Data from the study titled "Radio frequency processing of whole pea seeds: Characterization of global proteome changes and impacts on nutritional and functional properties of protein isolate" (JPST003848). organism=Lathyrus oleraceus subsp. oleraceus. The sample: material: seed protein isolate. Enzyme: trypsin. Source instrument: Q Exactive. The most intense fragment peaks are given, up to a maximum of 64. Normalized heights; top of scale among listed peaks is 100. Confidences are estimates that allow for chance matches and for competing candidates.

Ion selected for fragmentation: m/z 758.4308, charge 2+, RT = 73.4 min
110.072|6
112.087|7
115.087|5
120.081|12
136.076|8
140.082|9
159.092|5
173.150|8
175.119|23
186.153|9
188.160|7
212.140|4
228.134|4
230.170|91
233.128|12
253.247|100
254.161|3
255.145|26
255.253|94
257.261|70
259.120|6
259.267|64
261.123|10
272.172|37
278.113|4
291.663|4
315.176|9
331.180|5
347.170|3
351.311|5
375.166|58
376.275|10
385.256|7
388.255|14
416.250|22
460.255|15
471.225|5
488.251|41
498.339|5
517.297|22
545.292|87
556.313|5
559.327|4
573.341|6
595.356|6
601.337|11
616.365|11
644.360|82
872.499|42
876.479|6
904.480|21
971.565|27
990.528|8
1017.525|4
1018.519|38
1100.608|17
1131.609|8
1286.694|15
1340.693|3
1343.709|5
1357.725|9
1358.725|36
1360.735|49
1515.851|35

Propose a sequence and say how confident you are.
{"(+229.16)-WEVPYNLIPR": 0.98}

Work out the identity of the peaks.
112.087 (immonium R-NH3) | 136.076 (immonium Y) | 159.092 (immonium W) | 175.119 (y1) | 230.170 (whole tag) | 254.161 (y2-H2O) | 255.145 (y2-NH3) | 272.172 (y2) | 375.166 (internal PYN) | 385.256 (y3) | 388.255 (a1) | 416.250 (b1) | 488.251 (internal PYNL) | 498.339 (y4) | 517.297 (a2) | 545.292 (b2) | 595.356 (y5-NH3) | 601.337 (internal PYNLI) | 616.365 (a3) | 644.360 (b3) | 872.499 (y7) | 876.479 (a5) | 904.480 (b5) | 971.565 (y8) | 990.528 (a6) | 1018.519 (b6) | 1100.608 (y9) | 1131.609 (b7) | 1515.851 (p)

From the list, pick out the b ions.
b1, b2, b3, b5, b6 and b7.

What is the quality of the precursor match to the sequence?
+1.5 ppm, based on a calculated m/z of 758.4297.